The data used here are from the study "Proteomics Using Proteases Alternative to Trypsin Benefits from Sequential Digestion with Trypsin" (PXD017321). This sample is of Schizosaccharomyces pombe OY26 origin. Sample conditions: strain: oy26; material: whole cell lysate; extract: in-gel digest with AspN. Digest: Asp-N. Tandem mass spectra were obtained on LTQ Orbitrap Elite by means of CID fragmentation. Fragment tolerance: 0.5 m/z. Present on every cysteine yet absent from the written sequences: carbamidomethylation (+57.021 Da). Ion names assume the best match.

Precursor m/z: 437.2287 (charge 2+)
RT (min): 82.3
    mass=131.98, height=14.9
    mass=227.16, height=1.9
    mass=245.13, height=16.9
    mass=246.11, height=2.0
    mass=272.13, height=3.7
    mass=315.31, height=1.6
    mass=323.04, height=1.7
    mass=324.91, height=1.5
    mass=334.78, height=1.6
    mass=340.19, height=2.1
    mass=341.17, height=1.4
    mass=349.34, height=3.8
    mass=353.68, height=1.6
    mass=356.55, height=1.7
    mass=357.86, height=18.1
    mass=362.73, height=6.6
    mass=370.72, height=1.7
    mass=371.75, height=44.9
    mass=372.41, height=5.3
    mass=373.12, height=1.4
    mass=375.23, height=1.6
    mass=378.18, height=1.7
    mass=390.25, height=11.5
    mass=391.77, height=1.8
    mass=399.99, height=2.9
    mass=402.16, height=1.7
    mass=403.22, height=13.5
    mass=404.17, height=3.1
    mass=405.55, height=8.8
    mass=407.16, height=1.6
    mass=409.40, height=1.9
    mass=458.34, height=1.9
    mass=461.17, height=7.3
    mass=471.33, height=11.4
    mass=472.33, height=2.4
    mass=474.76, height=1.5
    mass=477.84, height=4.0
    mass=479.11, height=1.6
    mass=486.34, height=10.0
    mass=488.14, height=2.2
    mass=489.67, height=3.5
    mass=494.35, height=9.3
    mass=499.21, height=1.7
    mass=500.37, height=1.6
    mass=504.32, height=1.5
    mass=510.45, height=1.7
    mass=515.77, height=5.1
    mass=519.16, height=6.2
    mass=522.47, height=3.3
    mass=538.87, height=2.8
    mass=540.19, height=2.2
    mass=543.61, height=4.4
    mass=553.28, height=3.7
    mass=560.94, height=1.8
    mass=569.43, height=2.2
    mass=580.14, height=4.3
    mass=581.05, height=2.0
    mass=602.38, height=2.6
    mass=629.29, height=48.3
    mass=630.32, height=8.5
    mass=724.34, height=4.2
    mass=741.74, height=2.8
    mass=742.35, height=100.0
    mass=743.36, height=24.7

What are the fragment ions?
y1	131.98
y2	245.13
y4	471.33
y5	602.38
b2	272.13
b3	403.22
b5	629.29
b6	742.35
b6(2+)	371.75
b6-18	724.34
b3 iso1	404.17
b5 iso1	630.32
b6 iso1	743.36

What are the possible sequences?
DRMPELL
Assignment confidence: almost certain

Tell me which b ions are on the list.
b2, b3, b5 and b6.

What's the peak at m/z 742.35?
m/z 742.35, ion b6, the first 6 residues (DRMPEL), charge 1+.

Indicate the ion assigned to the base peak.
Ion b6 is the peak at m/z 742.35: the first 6 residues (DRMPEL), charge 1+.

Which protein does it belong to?
Probable nucleolar GTP-binding protein 1 (nog1, O94659), residues 430 to 436.